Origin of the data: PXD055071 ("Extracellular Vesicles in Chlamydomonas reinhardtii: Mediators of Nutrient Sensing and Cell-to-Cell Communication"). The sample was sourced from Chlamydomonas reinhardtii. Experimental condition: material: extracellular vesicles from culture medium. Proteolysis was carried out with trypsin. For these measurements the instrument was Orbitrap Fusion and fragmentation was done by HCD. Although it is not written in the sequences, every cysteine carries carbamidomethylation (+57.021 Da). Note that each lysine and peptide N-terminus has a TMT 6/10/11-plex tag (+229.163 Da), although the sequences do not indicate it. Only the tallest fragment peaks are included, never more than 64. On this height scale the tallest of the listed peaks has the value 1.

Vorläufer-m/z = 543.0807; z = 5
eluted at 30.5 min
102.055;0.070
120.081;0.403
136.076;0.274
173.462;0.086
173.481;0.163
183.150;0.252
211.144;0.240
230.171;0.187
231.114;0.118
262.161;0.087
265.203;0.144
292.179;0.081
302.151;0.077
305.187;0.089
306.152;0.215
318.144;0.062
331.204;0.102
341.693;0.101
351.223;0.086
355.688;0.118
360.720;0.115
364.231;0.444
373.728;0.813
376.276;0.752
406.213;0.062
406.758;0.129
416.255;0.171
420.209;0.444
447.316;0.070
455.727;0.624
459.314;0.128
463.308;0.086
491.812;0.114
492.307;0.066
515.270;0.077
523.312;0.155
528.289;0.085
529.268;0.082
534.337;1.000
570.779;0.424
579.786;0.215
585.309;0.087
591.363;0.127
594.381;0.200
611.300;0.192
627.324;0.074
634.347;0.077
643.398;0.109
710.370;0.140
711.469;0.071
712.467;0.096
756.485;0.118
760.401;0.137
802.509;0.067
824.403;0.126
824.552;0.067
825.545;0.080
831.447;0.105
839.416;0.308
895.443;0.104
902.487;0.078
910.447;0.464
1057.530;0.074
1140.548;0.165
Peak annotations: 376.276: y1+ +K, 523.312: y2+ +M[Oxidation], 262.161: y2++, 824.403: y5+ +GDE, 895.443: y6+ +A, 611.300: b3+ +HED, 306.152: b3++, 710.370: b4+ +V, 355.688: b4++, 839.416: b5+ +E, 420.209: b5++, 910.447: b6+ +A, 455.727: b6++, 579.786: b8++ +FT, 459.314: y2-CH4SO+, 634.347: y3-H2O+, 760.401: y5-CH4SO+, 831.447: y6-CH4SO+, 1140.548: b8-H2O+, 570.779: b8-H2O++, 627.324: b9-H2O++, 183.150: internal IP-CO, 211.144: internal IP, 102.055: imm. E, 120.081: imm. F, 136.076: imm. Y, 230.171: cleaved tag
Putative peptide: HEDVEAFTIPLYTAAGDEM[Oxidation]K
Conf.: very strong, 99%
Modified residues: oxidation on M19
Precursor mass error: +3.9 ppm
Explained intensity: 54%
Cleavages seen: 9 of 19
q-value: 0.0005
Order taken from the database: H1-D3, F7-T8, I9-A14, G16-E18